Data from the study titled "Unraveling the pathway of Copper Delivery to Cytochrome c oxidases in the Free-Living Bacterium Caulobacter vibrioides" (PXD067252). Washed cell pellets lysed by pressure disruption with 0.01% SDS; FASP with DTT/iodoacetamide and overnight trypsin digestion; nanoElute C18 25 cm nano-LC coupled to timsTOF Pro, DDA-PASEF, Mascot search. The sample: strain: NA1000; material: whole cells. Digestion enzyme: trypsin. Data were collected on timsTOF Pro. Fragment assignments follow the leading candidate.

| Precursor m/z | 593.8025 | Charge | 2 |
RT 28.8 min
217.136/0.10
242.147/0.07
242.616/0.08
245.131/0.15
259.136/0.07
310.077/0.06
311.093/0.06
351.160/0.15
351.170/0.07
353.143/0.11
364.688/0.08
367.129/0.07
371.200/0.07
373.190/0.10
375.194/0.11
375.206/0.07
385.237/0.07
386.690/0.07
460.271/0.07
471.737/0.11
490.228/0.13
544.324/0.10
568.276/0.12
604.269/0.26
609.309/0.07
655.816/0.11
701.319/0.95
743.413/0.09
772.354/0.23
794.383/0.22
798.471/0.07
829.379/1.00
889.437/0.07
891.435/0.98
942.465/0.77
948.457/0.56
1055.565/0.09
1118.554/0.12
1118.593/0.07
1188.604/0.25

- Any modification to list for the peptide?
  No modifications to list.

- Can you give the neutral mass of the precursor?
  Multiplying (m/z − 1.00728) by 2 gives a neutral mass of 1185.590 Da.

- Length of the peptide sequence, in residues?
  11 residues.

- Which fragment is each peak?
    375.194 y3+
  490.228 y4+
  604.269 y5+
  701.319 y6+
  351.160 y6++
  772.354 y7+
  386.690 y7++
  829.379 y8+
  942.465 y9+
  471.737 y9++
  1055.565 y10+
  245.131 b2+
  794.383 b8-H2O+
  217.136 a2+
  242.147 int(LGA)

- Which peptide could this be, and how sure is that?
  MLLGAPNDAER (fairly confident)

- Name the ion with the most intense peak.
  The peak at m/z 829.379 comes from y8+, that is, the last 8 residues (GAPNDAER), charge 1+.

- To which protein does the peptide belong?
  Cytochrome c (CCNA_01704, A0A0H3CA31), residues 98 to 108.

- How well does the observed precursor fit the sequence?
  Calculation gives m/z 593.7979, hence an error of +7.8 ppm.